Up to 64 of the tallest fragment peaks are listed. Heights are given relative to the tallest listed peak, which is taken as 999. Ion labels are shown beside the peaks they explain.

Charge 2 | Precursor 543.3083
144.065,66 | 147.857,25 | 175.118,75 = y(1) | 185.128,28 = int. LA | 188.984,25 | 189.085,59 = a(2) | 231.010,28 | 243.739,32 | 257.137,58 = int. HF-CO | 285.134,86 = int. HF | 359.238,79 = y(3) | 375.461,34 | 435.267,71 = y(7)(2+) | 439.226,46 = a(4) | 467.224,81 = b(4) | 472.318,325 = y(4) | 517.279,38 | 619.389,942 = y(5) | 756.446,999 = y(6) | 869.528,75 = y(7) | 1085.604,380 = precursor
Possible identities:
1. DTLHFLALR [confident]
Mods: none; Elemental formula: C50H80N14O13; Precursor mass error: -0.8 ppm; Intensity explained: 93%; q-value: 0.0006; Protein: Serine/threonine-protein kinase/endoribonuclease IRE2 (ERN2, Q76MJ5); Residues whose order the peaks leave open: D1-T2, A7-L8

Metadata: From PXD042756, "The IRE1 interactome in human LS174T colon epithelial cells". Biological source: Homo sapiens. The sample: strain: LS174T; material: colon epithelial cell line. The digest was prepared with trypsin. Spectra were acquired on Q Exactive. Charge deconvolution was applied to those fragments whose charge was readable.